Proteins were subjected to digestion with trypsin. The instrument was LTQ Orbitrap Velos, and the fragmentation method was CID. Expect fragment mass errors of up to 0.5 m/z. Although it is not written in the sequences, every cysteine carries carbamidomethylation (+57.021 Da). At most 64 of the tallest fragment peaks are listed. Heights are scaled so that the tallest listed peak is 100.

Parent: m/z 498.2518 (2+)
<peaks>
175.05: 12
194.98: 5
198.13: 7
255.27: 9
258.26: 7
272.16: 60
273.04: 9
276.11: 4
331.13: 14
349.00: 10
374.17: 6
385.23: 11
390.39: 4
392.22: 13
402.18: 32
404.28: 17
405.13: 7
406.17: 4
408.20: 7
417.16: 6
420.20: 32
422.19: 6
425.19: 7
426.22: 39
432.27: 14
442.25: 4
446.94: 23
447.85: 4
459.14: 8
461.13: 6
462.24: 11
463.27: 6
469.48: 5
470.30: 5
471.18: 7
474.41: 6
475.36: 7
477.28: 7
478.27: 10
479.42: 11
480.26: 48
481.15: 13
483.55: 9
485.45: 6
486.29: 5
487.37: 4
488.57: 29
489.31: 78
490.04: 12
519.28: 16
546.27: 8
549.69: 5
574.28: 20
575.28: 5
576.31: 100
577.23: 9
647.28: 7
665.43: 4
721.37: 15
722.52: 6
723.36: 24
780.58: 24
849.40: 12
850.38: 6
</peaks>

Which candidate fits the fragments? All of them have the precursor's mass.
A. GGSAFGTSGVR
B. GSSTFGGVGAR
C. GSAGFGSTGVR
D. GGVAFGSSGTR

(C)

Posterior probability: 0.99
Peak assignments:
* 175.05 = y1
* 198.13 = b3-H2O
* 331.13 = y3
* 392.22 = a5
* 402.18 = b5-H2O
* 420.20 = b5
* 426.22 = y9 2+
* 432.27 = y4
* 459.14 = b6-H2O
* 477.28 = b6
* 489.31 = p-H2O 2+
* 519.28 = y5
* 546.27 = b7-H2O
* 576.31 = y6
* 577.23 = y6 iso1
* 647.28 = b8-H2O
* 665.43 = b8
* 723.36 = y7